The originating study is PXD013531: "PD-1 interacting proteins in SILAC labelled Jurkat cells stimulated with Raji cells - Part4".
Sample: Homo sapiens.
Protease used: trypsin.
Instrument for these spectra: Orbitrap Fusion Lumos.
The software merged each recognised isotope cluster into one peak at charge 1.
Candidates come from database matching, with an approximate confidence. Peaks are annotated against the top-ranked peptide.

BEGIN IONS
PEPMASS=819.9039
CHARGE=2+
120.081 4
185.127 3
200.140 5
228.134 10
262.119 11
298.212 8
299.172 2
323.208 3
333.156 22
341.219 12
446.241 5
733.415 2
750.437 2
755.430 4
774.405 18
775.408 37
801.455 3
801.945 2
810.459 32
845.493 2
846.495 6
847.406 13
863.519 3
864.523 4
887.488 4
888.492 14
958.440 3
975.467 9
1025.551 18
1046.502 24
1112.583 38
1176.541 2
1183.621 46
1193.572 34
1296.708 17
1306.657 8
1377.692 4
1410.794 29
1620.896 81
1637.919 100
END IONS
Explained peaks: 847.406 y8; 975.467 y9 +Q; 1046.502 y10 +A; 1193.572 y11 +F; 1306.657 y12 +L; 1377.692 y13 +A; 262.119 b2 +FN; 333.156 b3 +A; 446.241 b4 +L; 958.440 y9-NH3; 1176.541 y11-NH3; 299.172 int(NAL); 120.081 imm(F)
Proposed peptide: FNALFAQGNYSEAAK(+8.01) (confidence 90%)
Error: +0.2 ppm; Cleavages seen: 6 of 14; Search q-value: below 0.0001; Measured neutral mass: 1637.793 Da; Residues whose order the peaks leave open: F1-N2, G8-K15